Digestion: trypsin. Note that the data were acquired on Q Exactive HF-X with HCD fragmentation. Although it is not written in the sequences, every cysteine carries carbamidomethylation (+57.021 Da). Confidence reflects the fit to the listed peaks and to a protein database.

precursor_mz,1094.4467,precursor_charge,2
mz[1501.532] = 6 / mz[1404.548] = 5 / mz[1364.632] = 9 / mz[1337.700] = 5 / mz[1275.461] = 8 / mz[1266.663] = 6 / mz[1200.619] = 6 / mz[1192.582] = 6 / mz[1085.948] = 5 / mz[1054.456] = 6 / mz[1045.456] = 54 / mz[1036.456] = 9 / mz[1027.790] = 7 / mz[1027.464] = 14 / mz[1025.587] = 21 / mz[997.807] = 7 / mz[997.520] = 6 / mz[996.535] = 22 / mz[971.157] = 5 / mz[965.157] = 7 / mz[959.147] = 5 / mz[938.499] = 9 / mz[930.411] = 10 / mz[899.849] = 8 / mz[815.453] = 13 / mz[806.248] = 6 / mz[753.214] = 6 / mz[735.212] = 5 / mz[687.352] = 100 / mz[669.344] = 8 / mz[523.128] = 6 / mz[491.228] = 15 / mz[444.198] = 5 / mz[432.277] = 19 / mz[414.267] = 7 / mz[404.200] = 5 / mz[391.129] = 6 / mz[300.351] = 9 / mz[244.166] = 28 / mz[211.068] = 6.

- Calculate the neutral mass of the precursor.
  Using (m/z − 1.00728) × 2, the mass is 2186.879 Da.

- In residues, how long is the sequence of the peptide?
  Number of residues: 19.

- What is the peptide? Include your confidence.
  1) TECCSDAGDS[Phospho]PLKPVSCPK | almost certain, 99%

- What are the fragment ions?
  - 244.166: y2
- 391.129: b3
- 404.200: y3
- 491.228: y4
- 523.128: internal CCSD
- 669.344: y6-18
- 687.352: y6
- 735.212: b6-18
- 753.214: b6
- 806.248: b7-18
- 815.453: y7
- 930.411: y17-98(2+)
- 1025.587: y9
- 1045.456: prec-98(2+)
- 1085.948: prec-17(2+)
- 1192.582: y10
- 1266.663: y12-98
- 1275.461: b12-98
- 1337.700: y13-98
- 1364.632: y12
- 1501.532: b13

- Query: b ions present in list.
  b3, b6 and b13.

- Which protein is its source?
  Coiled-coil domain-containing protein 138 (CCDC138, Q96M89), residues 145 to 163.

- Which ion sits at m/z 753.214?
  m/z 753.214 is due to b6, that is, the first 6 residues (TECCSD), charge 1+.

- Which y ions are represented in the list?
  y2, y3, y4, y6, y7, y9, y10 and y12.